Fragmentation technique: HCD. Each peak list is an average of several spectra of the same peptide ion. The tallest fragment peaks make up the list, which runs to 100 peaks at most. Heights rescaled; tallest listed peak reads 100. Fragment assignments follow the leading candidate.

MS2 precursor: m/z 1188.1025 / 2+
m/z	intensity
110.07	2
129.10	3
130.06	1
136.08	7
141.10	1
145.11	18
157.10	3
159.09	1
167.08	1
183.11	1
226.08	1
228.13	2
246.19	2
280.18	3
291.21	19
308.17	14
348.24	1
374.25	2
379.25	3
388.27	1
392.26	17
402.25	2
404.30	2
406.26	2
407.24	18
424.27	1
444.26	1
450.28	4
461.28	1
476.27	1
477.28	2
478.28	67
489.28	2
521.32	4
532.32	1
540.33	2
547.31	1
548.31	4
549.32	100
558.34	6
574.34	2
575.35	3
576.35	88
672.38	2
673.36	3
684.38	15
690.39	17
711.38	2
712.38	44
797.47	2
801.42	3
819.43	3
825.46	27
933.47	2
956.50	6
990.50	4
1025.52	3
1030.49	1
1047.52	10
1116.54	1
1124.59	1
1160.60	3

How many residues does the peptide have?
Peptide length = 19 residues.

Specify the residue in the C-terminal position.
Lysine (K).

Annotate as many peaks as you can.
291.21 y1 | 392.26 y2 | 576.35 y4 | 690.39 y5 | 819.43 y6 | 933.47 y7 | 990.50 y8 | 1047.52 y9 | 1160.60 y10 | 308.17 b1 | 407.24 b2 | 478.28 b3 | 549.32 b4 | 712.38 b5 | 825.46 b6 | 956.50 b7 | 1116.54 b8 | 374.25 y2-H2O | 461.28 y3-H2O | 558.34 y4-H2O | 672.38 y5-H2O | 673.36 y5-NH3 | 801.42 y6-H2O | 1030.49 y9-NH3 | 280.18 a1 | 379.25 a2 | 450.28 a3 | 521.32 a4 | 684.38 a5 | 797.47 a6 | 228.13 int LGG | 136.08 imm Y | 145.11 intact tag

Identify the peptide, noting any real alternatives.
[iTRAQ4plex]-YVAAYLMC[Carbamidomethyl]VLGGNENPSTK[iTRAQ4plex]
Confidence: firm
Could also be: none

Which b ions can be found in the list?
b1, b2, b3, b4, b5, b6, b7 and b8.

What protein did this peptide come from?
Large ribosomal subunit protein P2 (MAL3P3.19, O00806), residues 5 to 23.

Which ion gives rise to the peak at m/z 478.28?
What appears at m/z 478.28 is b3, namely the first 3 residues (YVA), charge 1+.